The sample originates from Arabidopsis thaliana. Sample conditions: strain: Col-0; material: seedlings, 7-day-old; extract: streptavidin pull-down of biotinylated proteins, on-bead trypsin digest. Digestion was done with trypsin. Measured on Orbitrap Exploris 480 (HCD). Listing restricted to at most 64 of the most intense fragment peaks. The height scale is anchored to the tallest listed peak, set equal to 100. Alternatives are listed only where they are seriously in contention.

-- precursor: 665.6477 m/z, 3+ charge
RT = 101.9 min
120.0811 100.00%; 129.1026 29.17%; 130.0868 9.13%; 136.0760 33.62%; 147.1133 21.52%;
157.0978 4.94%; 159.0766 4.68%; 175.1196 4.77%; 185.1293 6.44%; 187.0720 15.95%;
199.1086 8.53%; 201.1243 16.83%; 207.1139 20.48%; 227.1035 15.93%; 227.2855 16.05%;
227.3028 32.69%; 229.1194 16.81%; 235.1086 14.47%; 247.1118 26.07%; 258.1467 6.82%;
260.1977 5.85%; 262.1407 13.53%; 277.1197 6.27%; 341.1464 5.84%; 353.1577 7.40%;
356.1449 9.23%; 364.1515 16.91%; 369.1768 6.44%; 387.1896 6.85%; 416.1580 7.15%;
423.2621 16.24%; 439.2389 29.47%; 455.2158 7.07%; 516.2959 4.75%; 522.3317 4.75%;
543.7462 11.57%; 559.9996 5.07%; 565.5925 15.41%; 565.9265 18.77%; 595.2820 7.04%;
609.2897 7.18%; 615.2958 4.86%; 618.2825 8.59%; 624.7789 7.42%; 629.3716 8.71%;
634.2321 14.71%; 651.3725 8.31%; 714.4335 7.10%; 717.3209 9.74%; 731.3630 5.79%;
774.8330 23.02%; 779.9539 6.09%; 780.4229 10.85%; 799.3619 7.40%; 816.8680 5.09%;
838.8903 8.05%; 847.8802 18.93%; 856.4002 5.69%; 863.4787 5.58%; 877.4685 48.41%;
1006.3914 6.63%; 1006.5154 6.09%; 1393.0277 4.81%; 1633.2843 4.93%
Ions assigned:
Imm-F	120.0811
y1-H2O	129.1026
y1-NH3	130.0868
Imm-Y	136.0760
y1	147.1133
EP-CO internal	199.1086
LD-CO internal	201.1243
a2	207.1139
EP internal	227.1035
LD internal	229.1194
b2	235.1086
y2	260.1977
FE internal	277.1197
EPE internal	356.1449
b3	364.1515
y3	423.2621
y7^2+	439.2389
PEEV internal	455.2158
y4	522.3317
PEEVY internal	618.2825
y5	651.3725
PEEVYL internal	731.3630
y6	780.4229
y7	877.4685
y8	1006.5154
Peptide candidates:
- YAEYLDSFEPEEVYLK | confident
Modified residues: none
Precursor error: +0.8 ppm
Share of listed intensity explained: 55%
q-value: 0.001
Measured neutral mass: 1993.921 Da